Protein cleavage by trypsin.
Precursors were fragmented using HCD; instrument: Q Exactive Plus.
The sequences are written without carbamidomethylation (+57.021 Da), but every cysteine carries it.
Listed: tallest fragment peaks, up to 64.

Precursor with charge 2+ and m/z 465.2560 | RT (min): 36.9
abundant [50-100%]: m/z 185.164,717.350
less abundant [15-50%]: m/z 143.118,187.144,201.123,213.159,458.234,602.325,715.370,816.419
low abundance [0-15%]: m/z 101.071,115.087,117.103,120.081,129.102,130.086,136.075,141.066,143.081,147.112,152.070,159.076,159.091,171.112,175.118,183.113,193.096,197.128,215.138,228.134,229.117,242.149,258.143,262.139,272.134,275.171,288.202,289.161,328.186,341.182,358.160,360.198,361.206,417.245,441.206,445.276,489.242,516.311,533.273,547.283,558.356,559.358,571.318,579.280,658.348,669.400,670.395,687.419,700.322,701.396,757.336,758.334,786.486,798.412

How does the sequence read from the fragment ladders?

The precursor at m/z 465.2560 with charge 2+ has a neutral mass of 928.497 Da.

Beginning at water plus a proton (19.018), read the y ions from the C-terminus:
y1 175.118: +156.100 = R
y2 289.161: +114.043 = N
y3 360.198: +71.037 = A
y4 489.242: +129.044 = E
y5 602.325: +113.083 = L/I
y6 717.350: +115.025 = D
y7 816.419: +99.069 = V
The last y ion falls 113.09 short of MH+, which corresponds to L/I

Take a proton (1.007) as the start and read the b series from the N-terminus:
b2 213.159: +212.152 = perhaps L/I + V (order unknown)
b3 328.186: +115.027 = D

The matching peptide is IVDLEANR; 928.498 Da is its calculated mass. Telling L from I takes more than these masses.

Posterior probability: 0.99
Peak assignments: [(175.12, "y1"), (185.16, "a2"), (201.12, "int DL-CO"), (213.16, "b2"), (229.12, "int DL"), (272.13, "y2-NH3"), (289.16, "y2"), (328.19, "b3"), (358.16, "int DLE"), (360.20, "y3"), (489.24, "y4"), (602.33, "y5"), (700.32, "y6-NH3"), (717.35, "y6"), (798.41, "y7-H2O"), (816.42, "y7")]